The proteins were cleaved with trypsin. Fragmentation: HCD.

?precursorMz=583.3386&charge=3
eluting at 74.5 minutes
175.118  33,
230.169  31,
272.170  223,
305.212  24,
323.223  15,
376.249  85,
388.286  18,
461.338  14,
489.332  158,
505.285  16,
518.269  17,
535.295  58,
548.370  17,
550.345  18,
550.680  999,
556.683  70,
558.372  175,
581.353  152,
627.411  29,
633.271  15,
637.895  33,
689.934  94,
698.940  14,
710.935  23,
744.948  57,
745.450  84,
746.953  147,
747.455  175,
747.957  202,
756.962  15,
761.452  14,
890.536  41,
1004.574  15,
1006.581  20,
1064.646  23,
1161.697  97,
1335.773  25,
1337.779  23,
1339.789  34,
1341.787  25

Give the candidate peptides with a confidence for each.
[TMTpro]-ALPPK[TMTpro]PPS[Phospho]PR
Probability correct: 0.99

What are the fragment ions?
175.118: y1, 272.170: y2, 305.212: intact tag, 376.249: b1, 461.338: a2, 489.332: b2, 535.295: y5-H3PO4, 550.680: prec-H3PO4^3+, 558.372: b5^2+, 581.353: y8-H3PO4^2+, 627.411: internal PPK[TMTpro], 633.271: y5, 637.895: y9-H3PO4^2+, 689.934: b8-H3PO4^2+, 1064.646: y7-H3PO4, 1161.697: y8-H3PO4

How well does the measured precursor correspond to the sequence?
Theory gives m/z 583.3420; the error is then -5.9 ppm.

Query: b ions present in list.
b1, b2 and b5.